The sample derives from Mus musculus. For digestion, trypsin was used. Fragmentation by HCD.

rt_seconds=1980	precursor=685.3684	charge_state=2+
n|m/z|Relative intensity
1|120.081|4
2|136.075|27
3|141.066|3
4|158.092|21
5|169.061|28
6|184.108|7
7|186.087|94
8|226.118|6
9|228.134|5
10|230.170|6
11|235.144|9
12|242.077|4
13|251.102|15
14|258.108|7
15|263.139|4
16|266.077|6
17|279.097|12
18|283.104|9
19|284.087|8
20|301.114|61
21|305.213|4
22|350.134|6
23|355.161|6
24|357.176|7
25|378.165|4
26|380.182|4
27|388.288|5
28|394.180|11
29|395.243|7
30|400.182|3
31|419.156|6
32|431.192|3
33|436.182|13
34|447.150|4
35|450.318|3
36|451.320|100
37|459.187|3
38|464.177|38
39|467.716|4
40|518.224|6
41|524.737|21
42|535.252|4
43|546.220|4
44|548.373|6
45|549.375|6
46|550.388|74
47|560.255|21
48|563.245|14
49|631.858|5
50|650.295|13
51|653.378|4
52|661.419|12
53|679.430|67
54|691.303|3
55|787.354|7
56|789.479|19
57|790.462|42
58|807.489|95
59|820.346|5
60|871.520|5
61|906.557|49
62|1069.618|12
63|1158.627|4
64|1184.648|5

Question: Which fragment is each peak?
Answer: 451.320 -> y1, 550.388 -> y2, 679.430 -> y3, 807.489 -> y4, 906.557 -> y5, 1069.618 -> y6, 1184.648 -> y7, 186.087 -> b2, 301.114 -> b3, 464.177 -> b4, 563.245 -> b5, 691.303 -> b6, 820.346 -> b7, 661.419 -> y3-H2O, 789.479 -> y4-H2O, 790.462 -> y4-NH3, 395.243 -> y4-H2O^2+, 169.061 -> b2-NH3, 283.104 -> b3-H2O, 284.087 -> b3-NH3, 447.150 -> b4-NH3, 546.220 -> b5-NH3, 158.092 -> a2, 436.182 -> a4, 535.252 -> a5, 228.134 -> int(VQ), 235.144 -> int(YV-CO), 251.102 -> int(DY-CO), 258.108 -> int(QE), 263.139 -> int(YV), 279.097 -> int(DY), 350.134 -> int(ADY), 357.176 -> int(VQE), 378.165 -> int(DYV), 136.075 -> immonium Y, 305.213 -> cleaved tag

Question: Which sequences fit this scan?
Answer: NADYVQEVK(tmtpro) (prob. 99%)

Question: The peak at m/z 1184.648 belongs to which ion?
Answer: That peak, m/z 1184.648, is y7: the last 7 residues (DYVQEVK), charge 1+.

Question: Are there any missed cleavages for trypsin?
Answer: None present.